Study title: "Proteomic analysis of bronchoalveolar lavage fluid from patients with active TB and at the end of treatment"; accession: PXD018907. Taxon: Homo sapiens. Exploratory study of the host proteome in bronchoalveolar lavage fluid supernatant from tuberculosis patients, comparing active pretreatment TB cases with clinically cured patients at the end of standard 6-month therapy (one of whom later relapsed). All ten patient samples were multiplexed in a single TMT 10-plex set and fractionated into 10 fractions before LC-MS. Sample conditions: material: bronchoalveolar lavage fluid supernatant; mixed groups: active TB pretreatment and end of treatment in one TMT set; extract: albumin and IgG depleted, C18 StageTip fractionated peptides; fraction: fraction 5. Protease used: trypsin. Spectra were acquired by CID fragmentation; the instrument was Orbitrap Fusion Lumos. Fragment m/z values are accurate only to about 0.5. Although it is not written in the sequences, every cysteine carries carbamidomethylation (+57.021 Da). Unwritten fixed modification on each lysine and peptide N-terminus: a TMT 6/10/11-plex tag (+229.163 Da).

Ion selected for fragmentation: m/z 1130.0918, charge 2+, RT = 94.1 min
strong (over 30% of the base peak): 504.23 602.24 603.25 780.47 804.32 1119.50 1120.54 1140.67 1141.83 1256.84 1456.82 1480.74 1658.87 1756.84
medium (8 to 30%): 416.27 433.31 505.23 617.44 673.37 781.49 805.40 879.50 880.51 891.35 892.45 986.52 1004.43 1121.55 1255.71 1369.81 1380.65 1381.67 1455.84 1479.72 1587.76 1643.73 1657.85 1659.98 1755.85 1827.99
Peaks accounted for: y2 +GK (433.31), y3 +A (504.23), y4 +I (617.44), y5 +Y (780.47), y6 +V (879.50), y9 +GGF (1140.67), y10 +D (1255.71), y12 +SL (1455.84), y14 +AM (1657.85), b2 +GE (416.27), b4 +AD (602.24), b5 +A (673.37), b6 +M (804.32), b7 +S (891.35), b8 +L (1004.43), b9 +D (1119.50), b12 +GGF (1380.65), b13 +V (1479.72), b15 +YI (1755.85), b8-H2O (986.52), y3 isotope (505.23), b4 isotope (603.25), y5 isotope (781.49), b6 isotope (805.40), b7 isotope (892.45), b9 isotope (1120.54)
Candidates:
1) GEADAMSLDGGFVYIAGK (prob. 99%)
Molecular formula: C95[13C]8H161N21[15N]2O31S
Matched intensity: 64%
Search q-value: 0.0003
Protein match: Serotransferrin (TF, P02787)
Neutral mass: 2258.169 Da
Order not shown by the fragments: G1-E2, A3-D4, G10-F12, G17-K18